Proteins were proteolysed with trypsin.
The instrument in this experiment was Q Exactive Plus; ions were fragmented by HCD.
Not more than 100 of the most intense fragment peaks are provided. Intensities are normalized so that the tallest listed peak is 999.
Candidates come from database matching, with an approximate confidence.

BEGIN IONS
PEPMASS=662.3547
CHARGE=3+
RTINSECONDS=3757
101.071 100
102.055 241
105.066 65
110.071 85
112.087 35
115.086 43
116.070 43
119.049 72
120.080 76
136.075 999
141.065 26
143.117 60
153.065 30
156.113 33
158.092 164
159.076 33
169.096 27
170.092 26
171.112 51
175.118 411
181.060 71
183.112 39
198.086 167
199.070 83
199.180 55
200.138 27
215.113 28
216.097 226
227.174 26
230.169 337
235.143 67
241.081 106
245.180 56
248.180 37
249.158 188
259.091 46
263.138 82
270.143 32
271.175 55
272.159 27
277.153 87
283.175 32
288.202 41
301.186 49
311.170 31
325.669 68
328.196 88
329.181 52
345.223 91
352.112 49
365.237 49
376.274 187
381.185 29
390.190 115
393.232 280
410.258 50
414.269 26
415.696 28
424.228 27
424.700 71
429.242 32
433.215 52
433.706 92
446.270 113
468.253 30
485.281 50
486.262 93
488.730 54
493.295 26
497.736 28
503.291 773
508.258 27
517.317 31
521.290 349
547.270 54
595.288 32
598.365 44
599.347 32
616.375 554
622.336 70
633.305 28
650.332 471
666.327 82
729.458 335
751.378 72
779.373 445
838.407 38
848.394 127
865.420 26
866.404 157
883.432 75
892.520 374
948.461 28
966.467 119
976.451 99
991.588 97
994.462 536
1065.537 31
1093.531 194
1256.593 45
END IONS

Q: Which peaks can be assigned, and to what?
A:
y1 175.118
y2 288.202
y3 345.223
y4 446.270
y5 503.291
y6 616.375
y7 729.458
y7^2+ 365.237
y8 892.520
y9 991.588
b1 393.232
b2 521.290
b3 650.332
b4 779.373
b5 866.404
b6 994.462
b7 1093.531
b8 1256.593
y1-NH3 158.092
y2-NH3 271.175
y3-NH3 328.196
y4-NH3 429.242
y5-H2O 485.281
y5-NH3 486.262
y6-H2O 598.365
y6-NH3 599.347
b3-NH3 633.305
b5-H2O 848.394
b6-H2O 976.451
a2 493.295
a3 622.336
a4 751.378
a5 838.407
a6 966.467
a7 1065.537
internal GT-H2O 141.065
internal LG-CO 143.117
internal GT 159.076
internal LG 171.112
internal SQ-H2O 198.086
internal LL-CO 199.180
internal SQ 216.097
internal LL 227.174
internal VY-CO 235.143
internal EE-H2O 241.081
internal YL-CO 249.158
internal EE 259.091
internal VY 263.138
internal LGT 272.159
internal YL 277.153
internal LGTG 329.181
imm(Q) 101.071
imm(E) 102.055
imm(R-NH3) 112.087
imm(Y) 136.075
cleaved tag 230.169

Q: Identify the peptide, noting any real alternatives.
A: [TMT6plex]-YQEESQVYLLGTGLR
Assignment confidence: 99%